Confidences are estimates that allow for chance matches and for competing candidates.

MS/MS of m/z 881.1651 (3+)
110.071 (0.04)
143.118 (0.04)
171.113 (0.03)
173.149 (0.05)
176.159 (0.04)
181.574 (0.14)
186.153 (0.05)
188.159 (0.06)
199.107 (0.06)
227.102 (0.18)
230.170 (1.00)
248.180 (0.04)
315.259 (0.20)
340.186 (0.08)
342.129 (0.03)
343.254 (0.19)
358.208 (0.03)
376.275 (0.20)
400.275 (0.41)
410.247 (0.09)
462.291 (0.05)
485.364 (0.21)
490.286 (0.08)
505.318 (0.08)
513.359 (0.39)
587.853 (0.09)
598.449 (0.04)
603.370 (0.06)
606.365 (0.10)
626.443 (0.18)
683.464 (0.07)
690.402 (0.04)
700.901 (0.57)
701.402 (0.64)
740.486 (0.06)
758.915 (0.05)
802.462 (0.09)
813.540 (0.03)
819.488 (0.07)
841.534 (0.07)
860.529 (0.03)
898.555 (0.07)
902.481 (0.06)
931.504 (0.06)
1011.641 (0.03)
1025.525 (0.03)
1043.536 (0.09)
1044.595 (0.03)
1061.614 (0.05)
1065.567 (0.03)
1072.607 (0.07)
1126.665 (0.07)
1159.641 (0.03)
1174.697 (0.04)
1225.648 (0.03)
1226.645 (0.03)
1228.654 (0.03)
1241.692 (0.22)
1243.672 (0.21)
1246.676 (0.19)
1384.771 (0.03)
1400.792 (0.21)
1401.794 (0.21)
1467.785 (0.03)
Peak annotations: internal GI-CO = 143.118; internal GI = 171.113; internal PE-CO = 199.107; internal PE = 227.102; tag ion = 230.170; a1 = 315.259; internal PEI = 340.186; internal DPE = 342.129; b1 = 343.254; y1 = 376.275; b2 = 400.275; y5(2+) = 410.247; a3 = 485.364; y2 = 505.318; b3 = 513.359; y8(2+) = 587.853; a4 = 598.449; y3 = 606.365; b4 = 626.443; b5 = 683.464; y10(2+) = 700.901; y10(2+) M+1 = 701.402; b6 = 740.486; y5-NH3 = 802.462; a7 = 813.540; y5 = 819.488; b7 = 841.534; b8 = 898.555; y6-NH3 = 931.504; b9 = 1011.641; y7-NH3 = 1044.595; y7 = 1061.614; b10 = 1126.665; y8 = 1174.697; b11 = 1241.692; y10 = 1400.792; y10 M+1 = 1401.794; b13 = 1467.785
Sequence: (+229.16)-IGIIGGTGLDDPEILEGRTEK(+229.16) (0.99)
Modified residues: a TMT 6/10/11-plex tag on the N-terminus and a TMT 6/10/11-plex tag on K21 | Molecular formula: C110[13C]8H199N27[15N]2O38 | Monoisotopic mass: 2640.4740 Da | Precursor mass error: -0.2 ppm | Share of listed intensity explained: 79%

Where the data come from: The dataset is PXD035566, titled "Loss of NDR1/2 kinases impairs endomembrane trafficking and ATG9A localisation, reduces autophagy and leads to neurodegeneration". The sample comes from Mus musculus. Experimental condition: strain: C57BL/6J background; material: hippocampus; time: postnatal day 20; extract: total proteome (phospho-enrichment flow-through), high-pH reversed-phase fraction; tmt mix: 5 control and 5 Ndr1/2 double knockout hippocampi; fraction: high-pH fraction 4. The sample was digested using trypsin. Fragmentation was carried out by HCD, with Orbitrap Eclipse as the instrument.